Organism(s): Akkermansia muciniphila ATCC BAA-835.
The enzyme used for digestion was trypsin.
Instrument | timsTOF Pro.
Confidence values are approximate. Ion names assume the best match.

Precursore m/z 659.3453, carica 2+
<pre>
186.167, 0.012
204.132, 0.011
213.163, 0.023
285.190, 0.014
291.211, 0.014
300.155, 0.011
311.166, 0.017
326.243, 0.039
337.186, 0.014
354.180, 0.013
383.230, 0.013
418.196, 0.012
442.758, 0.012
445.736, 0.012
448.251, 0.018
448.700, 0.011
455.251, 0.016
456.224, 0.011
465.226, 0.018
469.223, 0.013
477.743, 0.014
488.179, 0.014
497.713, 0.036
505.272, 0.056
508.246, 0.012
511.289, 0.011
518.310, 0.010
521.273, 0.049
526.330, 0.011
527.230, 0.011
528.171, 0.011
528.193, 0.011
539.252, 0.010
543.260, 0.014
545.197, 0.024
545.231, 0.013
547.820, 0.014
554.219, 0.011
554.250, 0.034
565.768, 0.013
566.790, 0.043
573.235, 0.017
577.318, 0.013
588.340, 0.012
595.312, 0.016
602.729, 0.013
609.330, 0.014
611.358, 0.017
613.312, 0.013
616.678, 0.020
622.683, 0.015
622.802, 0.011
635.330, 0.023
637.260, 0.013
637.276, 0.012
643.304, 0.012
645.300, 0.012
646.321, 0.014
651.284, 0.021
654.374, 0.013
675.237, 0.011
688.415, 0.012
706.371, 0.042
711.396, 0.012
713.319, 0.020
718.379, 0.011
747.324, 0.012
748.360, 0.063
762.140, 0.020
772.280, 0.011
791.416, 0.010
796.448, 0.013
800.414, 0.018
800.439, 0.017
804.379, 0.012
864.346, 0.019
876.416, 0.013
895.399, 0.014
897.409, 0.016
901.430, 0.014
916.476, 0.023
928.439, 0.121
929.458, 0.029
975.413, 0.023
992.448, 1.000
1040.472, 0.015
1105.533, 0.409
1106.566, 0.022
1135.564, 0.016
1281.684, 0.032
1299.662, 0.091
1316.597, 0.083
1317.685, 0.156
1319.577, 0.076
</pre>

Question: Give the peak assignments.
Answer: 204.132 is y2, 448.251 is y4, 505.272 is y5, 748.360 is y7, 895.399 is y8, 992.448 is y9, 1105.533 is y10, 213.163 is b2, 326.243 is b3, 975.413 is y9-NH3, 1317.685 is precursor, 488.179 is int. PM(+15.99)NE, 545.197 is int. PM(+15.99)NEG

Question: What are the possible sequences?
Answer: LVIPM(+15.99)NEGPFGK
Chance of being right: 99%
Could also be: none found

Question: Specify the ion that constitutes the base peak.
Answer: m/z 992.448 is y9: the last 9 residues (PMNEGPFGK), charge 1+.

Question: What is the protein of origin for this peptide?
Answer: exo-alpha-sialidase (Amuc_0625, B2UPI5), residues 216 to 227.

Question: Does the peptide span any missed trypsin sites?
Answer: No.

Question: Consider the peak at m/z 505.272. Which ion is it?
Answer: Ion y5 is the peak at m/z 505.272: the last 5 residues (GPFGK), charge 1+.